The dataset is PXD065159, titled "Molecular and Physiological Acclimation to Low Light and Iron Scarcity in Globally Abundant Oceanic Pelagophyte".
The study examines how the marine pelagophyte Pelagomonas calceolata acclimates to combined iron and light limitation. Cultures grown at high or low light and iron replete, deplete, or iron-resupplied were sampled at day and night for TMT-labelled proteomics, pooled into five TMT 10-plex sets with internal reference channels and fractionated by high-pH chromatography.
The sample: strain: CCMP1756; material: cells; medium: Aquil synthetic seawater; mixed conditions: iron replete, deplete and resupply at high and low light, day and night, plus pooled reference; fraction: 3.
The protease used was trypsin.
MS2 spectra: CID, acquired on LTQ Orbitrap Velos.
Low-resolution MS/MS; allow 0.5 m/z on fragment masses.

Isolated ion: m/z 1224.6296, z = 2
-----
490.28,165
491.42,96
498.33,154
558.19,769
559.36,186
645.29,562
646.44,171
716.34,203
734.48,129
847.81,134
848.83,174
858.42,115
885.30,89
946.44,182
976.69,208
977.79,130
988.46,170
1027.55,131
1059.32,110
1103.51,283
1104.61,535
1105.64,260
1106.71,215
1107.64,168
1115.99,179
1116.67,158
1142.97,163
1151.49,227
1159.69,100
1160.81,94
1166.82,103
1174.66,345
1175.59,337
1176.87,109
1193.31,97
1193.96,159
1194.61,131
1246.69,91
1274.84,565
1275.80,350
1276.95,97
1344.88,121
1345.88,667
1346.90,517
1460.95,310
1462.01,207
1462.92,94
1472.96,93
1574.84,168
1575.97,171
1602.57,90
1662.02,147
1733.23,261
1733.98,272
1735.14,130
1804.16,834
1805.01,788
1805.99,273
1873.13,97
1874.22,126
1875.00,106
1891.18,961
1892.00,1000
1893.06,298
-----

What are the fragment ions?
- 558.19: y5
- 645.29: y6 +S
- 716.34: y7 +A
- 988.46: y10 +NSA
- 1103.51: y11 +D
- 1174.66: y12 +A
- 1344.88: y14 +VA
- 1472.96: y15 +Q
- 490.28: b2 +[+229.1629]-FL
- 734.48: b4 +PF
- 847.81: b5 +I
- 976.69: b6 +E
- 1104.61: b7 +Q
- 1274.84: b9 +VA
- 1345.88: b10 +A
- 1460.95: b11 +D
- 1574.84: b12 +N
- 1662.02: b13 +S
- 1733.23: b14 +A
- 1804.16: b15 +A
- 1891.18: b16 +S
- 1873.13: b16-H2O
- 1246.69: a9
- 646.44: y6 isotope
- 977.79: b6 isotope
- 1105.64: b7 isotope
- 1275.80: b9 isotope
- 1346.90: b10 isotope
- 1462.01: b11 isotope
- 1575.97: b12 isotope
- 1805.01: b15 isotope
- 1892.00: b16 isotope

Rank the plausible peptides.
[+229.1629]-FLPFIEQVAADNSAASPEIAE (very high)

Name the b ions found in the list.
b2, b4, b5, b6, b7, b9, b10, b11, b12, b13, b14, b15 and b16.